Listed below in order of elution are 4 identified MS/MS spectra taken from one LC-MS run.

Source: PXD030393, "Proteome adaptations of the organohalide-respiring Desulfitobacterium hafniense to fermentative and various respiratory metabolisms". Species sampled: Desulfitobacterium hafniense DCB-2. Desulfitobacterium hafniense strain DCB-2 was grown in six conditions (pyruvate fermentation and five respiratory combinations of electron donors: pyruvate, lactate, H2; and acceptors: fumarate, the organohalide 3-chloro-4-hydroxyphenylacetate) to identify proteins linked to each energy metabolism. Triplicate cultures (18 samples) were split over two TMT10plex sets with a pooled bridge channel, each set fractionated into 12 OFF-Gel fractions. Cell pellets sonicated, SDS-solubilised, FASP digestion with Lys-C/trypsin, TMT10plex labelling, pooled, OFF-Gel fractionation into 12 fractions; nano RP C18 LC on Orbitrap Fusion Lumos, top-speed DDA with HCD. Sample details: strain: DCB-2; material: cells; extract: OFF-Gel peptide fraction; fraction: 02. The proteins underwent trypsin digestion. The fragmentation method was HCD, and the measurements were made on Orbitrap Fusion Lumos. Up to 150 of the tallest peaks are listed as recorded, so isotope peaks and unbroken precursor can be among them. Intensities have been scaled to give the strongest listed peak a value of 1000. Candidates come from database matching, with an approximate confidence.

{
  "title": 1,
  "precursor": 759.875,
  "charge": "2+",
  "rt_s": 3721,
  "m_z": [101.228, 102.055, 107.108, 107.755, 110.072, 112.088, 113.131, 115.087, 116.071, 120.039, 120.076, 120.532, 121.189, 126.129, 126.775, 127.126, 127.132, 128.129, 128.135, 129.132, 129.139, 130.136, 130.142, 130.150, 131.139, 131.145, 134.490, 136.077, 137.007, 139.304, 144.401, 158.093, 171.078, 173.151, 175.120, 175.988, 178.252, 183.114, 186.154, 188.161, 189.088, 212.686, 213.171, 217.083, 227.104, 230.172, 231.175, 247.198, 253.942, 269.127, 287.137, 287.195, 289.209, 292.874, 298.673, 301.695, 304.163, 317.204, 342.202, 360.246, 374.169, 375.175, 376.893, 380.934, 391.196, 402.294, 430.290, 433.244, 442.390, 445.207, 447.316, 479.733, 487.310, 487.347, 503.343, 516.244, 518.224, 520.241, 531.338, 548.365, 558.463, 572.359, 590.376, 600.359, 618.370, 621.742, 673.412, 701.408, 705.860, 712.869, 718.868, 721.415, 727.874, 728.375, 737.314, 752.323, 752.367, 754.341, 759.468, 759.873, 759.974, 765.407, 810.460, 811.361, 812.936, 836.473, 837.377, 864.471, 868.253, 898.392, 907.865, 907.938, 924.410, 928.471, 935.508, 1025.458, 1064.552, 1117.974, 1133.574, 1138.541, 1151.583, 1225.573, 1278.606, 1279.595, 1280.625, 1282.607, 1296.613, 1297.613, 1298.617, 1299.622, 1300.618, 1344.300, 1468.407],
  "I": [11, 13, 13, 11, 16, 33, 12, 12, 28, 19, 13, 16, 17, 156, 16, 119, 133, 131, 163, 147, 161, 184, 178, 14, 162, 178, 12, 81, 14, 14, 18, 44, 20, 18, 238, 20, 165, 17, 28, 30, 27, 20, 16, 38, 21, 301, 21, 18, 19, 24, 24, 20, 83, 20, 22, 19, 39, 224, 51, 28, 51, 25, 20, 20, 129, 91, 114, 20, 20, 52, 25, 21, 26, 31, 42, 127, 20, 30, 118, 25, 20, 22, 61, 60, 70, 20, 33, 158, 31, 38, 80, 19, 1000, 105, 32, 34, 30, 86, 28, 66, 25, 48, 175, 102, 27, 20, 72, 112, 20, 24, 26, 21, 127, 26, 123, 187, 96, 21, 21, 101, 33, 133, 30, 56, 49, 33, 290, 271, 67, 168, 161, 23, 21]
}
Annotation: 102.055 = imm E, 112.088 = imm R-17, 126.129 = reporter, 127.126 = reporter, 127.132 = reporter, 128.129 = reporter, 128.135 = reporter, 129.132 = reporter, 129.139 = reporter, 130.136 = reporter, 130.142 = reporter, 131.139 = reporter, 131.145 = reporter, 136.077 = imm Y, 158.093 = y1-17, 175.120 = y1, 230.172 = intact tag, 231.175 = intact tag M+1, 287.137 = y2-17, 289.209 = a1, 304.163 = y2, 317.204 = b1, 374.169 = y3-17, 375.175 = y3-17 M+1, 391.196 = y3, 402.294 = a2, 430.290 = b2, 503.343 = a3, 520.241 = y4, 531.338 = b3, 590.376 = a4, 600.359 = b4-18, 618.370 = b4, 701.408 = b5-64, 727.874 = parent-64^2, 728.375 = parent-64^2 M+1, 737.314 = y6-17, 754.341 = y6, 759.873 = parent^2, 765.407 = b5, 837.377 = y7-64, 864.471 = b6-64, 924.410 = y8-64, 928.471 = b6, 935.508 = b7-64, 1025.458 = y9-64, 1064.552 = b8-64, 1138.541 = y10-64, 1151.583 = b9-64, 1280.625 = b10-64
Assignment: (+229.16)-SLTSM(+15.99)YAESER
Match probability: 99%
Alternative assignments: none
Calculated monoisotopic mass: 1517.7235 Da; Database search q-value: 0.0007

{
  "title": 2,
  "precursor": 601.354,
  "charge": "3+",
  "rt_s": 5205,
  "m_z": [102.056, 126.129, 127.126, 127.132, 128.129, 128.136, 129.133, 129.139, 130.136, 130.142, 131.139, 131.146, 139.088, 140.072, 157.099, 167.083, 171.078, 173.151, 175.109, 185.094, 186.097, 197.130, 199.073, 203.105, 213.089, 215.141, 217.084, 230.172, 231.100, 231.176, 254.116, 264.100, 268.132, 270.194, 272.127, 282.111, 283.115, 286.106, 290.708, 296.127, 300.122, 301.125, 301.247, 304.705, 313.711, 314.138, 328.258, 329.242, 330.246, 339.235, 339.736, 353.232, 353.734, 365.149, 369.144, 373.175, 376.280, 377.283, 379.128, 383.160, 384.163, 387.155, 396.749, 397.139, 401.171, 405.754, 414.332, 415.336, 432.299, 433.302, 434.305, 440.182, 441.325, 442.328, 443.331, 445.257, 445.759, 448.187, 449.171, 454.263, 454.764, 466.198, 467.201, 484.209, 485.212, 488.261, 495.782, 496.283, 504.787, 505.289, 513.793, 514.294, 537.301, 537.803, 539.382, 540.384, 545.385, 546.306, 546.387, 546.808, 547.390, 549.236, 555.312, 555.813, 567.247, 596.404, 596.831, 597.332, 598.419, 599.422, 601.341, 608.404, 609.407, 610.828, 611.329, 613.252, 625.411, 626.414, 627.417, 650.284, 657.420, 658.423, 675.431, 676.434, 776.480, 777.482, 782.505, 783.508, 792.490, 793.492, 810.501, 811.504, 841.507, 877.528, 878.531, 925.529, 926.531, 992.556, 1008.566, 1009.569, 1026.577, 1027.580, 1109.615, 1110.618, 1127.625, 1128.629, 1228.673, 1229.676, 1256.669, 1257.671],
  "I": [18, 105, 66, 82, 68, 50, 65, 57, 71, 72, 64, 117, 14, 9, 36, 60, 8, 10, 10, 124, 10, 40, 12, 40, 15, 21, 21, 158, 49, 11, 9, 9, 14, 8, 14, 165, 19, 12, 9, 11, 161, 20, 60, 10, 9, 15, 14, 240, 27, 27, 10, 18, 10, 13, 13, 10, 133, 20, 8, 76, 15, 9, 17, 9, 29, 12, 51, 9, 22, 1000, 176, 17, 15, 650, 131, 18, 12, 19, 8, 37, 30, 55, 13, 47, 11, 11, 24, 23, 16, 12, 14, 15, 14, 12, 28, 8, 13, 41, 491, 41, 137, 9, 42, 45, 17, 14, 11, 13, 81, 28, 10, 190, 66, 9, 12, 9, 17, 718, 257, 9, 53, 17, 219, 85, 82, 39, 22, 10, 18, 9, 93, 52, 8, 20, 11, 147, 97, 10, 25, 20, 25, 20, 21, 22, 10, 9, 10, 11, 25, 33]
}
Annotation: 102.056 = imm E, 126.129 = reporter, 127.126 = reporter, 127.132 = reporter, 128.129 = reporter, 128.136 = reporter, 129.133 = reporter, 129.139 = reporter, 130.136 = reporter, 130.142 = reporter, 131.139 = reporter, 131.146 = reporter, 157.099 = internal PS-28, 167.083 = internal PS-18, 175.109 = internal TT-28, 185.094 = internal PS, 186.097 = internal PS M+1, 199.073 = internal DT-18, 203.105 = internal TT, 213.089 = internal TE-18, 217.084 = internal DT, 230.172 = intact tag, 231.100 = internal TE, 231.176 = intact tag M+1, 254.116 = internal SPS-18, 272.127 = internal SPS, 282.111 = internal PSD-18, 283.115 = internal PSD-18 M+1, 300.122 = internal PSD, 301.125 = internal PSD M+1, 301.247 = a1, 329.242 = b1, 330.246 = b1 M+1, 376.280 = y1, 377.283 = y1 M+1, 387.155 = internal SPSD, 401.171 = internal PSDT, 414.332 = a2, 415.336 = a2 M+1, 433.302 = y2, 434.305 = y2 M+1, 442.328 = b2, 443.331 = b2 M+1, 484.209 = internal PSPSD, 485.212 = internal PSPSD M+1, 539.382 = b3, 540.384 = b3 M+1, 546.387 = y3, 547.390 = y3 M+1, 598.419 = a4, 599.422 = a4 M+1, 608.404 = b4-18, 609.407 = b4-18 M+1, 626.414 = b4, 627.417 = b4 M+1, 657.420 = y4-18, 658.423 = y4-18 M+1, 675.431 = y4, 676.434 = y4 M+1, 776.480 = y5, 777.482 = y5 M+1, 782.505 = a6, 783.508 = a6 M+1, 792.490 = b6-18, 793.492 = b6-18 M+1, 810.501 = b6, 811.504 = b6 M+1, 877.528 = y6, 878.531 = y6 M+1, 925.529 = b7, 926.531 = b7 M+1, 992.556 = y7, 1008.566 = b8-18, 1009.569 = b8-18 M+1, 1026.577 = b8, 1027.580 = b8 M+1, 1109.615 = b9-18, 1110.618 = b9-18 M+1, 1127.625 = b9, 1128.629 = b9 M+1, 1228.673 = a10, 1229.676 = a10 M+1, 1256.669 = b10, 1257.671 = b10 M+1
Assignment: (+229.16)-VIPSPSDTTEIGK(+229.16)
Match probability: 99%
Alternative assignments: none
Calculated monoisotopic mass: 1801.0239 Da; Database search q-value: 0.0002

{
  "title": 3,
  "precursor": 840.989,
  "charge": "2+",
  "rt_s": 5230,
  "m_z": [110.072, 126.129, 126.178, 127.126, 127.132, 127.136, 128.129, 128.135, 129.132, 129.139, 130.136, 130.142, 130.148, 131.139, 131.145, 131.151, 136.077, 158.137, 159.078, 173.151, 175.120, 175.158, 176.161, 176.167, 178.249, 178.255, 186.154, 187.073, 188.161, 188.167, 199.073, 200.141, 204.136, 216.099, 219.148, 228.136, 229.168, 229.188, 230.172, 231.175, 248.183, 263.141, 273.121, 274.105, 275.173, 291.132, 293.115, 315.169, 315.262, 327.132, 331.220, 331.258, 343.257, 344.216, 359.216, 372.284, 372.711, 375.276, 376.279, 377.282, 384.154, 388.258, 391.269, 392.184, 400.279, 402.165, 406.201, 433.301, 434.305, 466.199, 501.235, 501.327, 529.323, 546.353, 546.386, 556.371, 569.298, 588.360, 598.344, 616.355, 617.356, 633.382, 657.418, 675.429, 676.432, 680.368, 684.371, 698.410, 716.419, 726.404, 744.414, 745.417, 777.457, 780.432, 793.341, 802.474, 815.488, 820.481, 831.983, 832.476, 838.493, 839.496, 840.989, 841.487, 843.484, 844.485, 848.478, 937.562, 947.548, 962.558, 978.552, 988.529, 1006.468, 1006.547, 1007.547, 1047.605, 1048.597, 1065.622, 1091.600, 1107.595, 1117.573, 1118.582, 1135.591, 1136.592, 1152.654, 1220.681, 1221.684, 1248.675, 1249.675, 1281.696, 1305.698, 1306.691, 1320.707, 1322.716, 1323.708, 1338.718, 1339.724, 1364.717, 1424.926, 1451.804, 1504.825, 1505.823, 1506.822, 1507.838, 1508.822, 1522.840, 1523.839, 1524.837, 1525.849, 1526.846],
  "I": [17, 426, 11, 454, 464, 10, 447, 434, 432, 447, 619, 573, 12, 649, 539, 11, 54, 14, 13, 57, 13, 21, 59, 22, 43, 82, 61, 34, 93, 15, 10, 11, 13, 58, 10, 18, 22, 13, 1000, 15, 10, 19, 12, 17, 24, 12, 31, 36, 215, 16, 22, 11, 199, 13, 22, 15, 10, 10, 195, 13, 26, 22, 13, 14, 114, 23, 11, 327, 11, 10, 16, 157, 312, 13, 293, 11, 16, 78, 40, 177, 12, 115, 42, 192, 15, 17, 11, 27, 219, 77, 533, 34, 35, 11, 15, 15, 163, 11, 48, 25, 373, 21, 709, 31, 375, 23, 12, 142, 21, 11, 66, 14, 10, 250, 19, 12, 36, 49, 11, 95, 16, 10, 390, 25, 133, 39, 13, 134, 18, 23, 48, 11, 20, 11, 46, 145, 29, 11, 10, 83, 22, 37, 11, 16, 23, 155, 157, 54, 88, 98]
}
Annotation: 126.129 = reporter, 127.126 = reporter, 127.132 = reporter, 127.136 = reporter, 128.129 = reporter, 128.135 = reporter, 129.132 = reporter, 129.139 = reporter, 130.136 = reporter, 130.142 = reporter, 130.148 = reporter, 131.139 = reporter, 131.145 = reporter, 131.151 = reporter, 136.077 = imm Y, 159.078 = internal GE-28, 187.073 = internal GE, 200.141 = internal QV-28, 216.099 = internal SQ, 228.136 = internal QV, 230.172 = intact tag, 231.175 = intact tag M+1, 263.141 = internal VY, 274.105 = internal GES, 293.115 = internal YE, 315.169 = internal SQV, 315.262 = a1, 343.257 = b1, 372.284 = a2, 376.279 = y1, 377.282 = y1 M+1, 392.184 = internal VYE, 400.279 = b2, 402.165 = internal GESQ, 406.201 = internal YEL, 433.301 = y2, 434.305 = y2 M+1, 501.327 = a3, 529.323 = b3, 546.386 = y3, 588.360 = a4, 598.344 = b4-18, 616.355 = b4, 617.356 = b4 M+1, 657.418 = y4-18, 675.429 = y4, 676.432 = y4 M+1, 716.419 = a5, 726.404 = b5-18, 744.414 = b5, 745.417 = b5 M+1, 815.488 = a6, 820.481 = y5-18, 831.983 = parent-18^2, 838.493 = y5, 839.496 = y5 M+1, 840.989 = parent^2, 841.487 = parent^2 M+1, 843.484 = b6, 844.485 = b6 M+1, 937.562 = y6, 978.552 = a7, 988.529 = b7-18, 1006.547 = b7, 1007.547 = b7 M+1, 1047.605 = y7-18, 1048.597 = y7-17, 1065.622 = y7, 1107.595 = a8, 1117.573 = b8-18, 1118.582 = b8-18 M+1, 1135.591 = b8, 1136.592 = b8 M+1, 1152.654 = y8, 1220.681 = a9, 1221.684 = a9 M+1, 1248.675 = b9, 1249.675 = b9 M+1, 1281.696 = y9, 1305.698 = b10, 1306.691 = b10 M+1, 1320.707 = y10-18, 1338.718 = y10, 1339.724 = y10 M+1
Assignment: (+229.16)-LGESQVYELGK(+229.16)
Match probability: 99%
Alternative assignments: none
Calculated monoisotopic mass: 1679.9500 Da; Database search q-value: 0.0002

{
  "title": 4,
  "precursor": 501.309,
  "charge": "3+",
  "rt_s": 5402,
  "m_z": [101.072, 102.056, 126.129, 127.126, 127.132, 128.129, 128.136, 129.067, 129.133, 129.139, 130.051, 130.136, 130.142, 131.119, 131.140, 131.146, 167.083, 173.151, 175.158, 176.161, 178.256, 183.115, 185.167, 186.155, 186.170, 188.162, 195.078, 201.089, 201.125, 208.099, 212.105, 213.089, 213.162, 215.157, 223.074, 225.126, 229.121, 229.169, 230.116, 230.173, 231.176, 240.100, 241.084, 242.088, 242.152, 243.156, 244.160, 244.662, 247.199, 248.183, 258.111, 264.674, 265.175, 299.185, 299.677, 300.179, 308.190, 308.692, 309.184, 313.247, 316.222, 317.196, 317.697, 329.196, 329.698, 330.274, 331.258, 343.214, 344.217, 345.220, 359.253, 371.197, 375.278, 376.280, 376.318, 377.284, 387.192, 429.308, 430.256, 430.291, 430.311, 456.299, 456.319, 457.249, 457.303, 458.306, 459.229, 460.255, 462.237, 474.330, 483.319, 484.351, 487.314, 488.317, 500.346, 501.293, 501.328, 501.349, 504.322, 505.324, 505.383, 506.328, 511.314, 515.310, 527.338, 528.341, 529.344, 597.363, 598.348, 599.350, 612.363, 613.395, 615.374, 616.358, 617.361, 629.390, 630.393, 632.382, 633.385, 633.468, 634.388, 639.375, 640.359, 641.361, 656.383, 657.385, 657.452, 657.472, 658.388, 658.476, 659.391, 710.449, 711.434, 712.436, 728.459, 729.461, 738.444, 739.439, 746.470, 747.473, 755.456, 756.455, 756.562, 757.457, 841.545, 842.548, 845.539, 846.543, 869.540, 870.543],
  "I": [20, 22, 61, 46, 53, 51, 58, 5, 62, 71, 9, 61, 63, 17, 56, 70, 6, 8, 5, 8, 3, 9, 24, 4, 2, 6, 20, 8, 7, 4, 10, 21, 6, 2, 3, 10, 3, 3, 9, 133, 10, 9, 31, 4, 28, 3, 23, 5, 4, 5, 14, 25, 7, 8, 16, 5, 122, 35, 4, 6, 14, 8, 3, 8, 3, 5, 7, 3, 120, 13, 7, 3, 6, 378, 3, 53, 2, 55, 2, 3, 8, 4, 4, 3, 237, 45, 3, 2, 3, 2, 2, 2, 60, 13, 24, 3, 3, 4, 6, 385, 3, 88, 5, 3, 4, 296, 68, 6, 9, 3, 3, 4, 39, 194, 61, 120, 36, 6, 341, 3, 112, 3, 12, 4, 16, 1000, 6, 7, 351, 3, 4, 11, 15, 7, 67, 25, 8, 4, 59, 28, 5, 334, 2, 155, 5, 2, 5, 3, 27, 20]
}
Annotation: 101.072 = imm Q, 102.056 = imm E, 126.129 = reporter, 127.126 = reporter, 127.132 = reporter, 128.129 = reporter, 128.136 = reporter, 129.133 = reporter, 129.139 = reporter, 130.136 = reporter, 130.142 = reporter, 131.140 = reporter, 131.146 = reporter, 185.167 = internal VI-28, 186.170 = internal VI-28 M+1, 201.089 = internal AE, 201.125 = internal EV-28, 213.162 = internal VI, 229.121 = internal EV, 230.116 = internal QE-28, 230.173 = intact tag, 231.176 = intact tag M+1, 240.100 = internal QE-18, 242.152 = internal IQ, 243.156 = internal IQ M+1, 244.160 = y2-18^2, 244.662 = y2-18^2 M+1, 258.111 = internal QE, 308.190 = y3-18^2, 308.692 = y3-18^2 M+1, 316.222 = a1, 317.196 = y3^2, 317.697 = y3^2 M+1, 344.217 = b1, 345.220 = b1 M+1, 359.253 = y1-17, 371.197 = internal IQE, 376.280 = y1, 377.284 = y1 M+1, 429.308 = a2, 430.311 = a2 M+1, 457.303 = b2, 458.306 = b2 M+1, 487.314 = y2-18, 488.317 = y2-18 M+1, 505.324 = y2, 506.328 = y2 M+1, 511.314 = b3-17, 528.341 = b3, 529.344 = b3 M+1, 615.374 = y3-18, 616.358 = y3-17, 617.361 = y3-17 M+1, 629.390 = a4, 630.393 = a4 M+1, 633.385 = y3, 634.388 = y3 M+1, 639.375 = b4-18, 640.359 = b4-17, 641.361 = b4-17 M+1, 657.385 = b4, 658.388 = b4 M+1, 659.391 = b4 M+2, 728.459 = y4-18, 729.461 = y4-18 M+1, 738.444 = b5-18, 746.470 = y4, 747.473 = y4 M+1, 756.455 = b5, 757.457 = b5 M+1, 841.545 = a6, 842.548 = a6 M+1, 845.539 = y5, 846.543 = y5 M+1, 869.540 = b6, 870.543 = b6 M+1
Assignment: (+229.16)-NLAEVIQEK(+229.16)
Match probability: 99%
Alternative assignments: none
Calculated monoisotopic mass: 1500.8917 Da; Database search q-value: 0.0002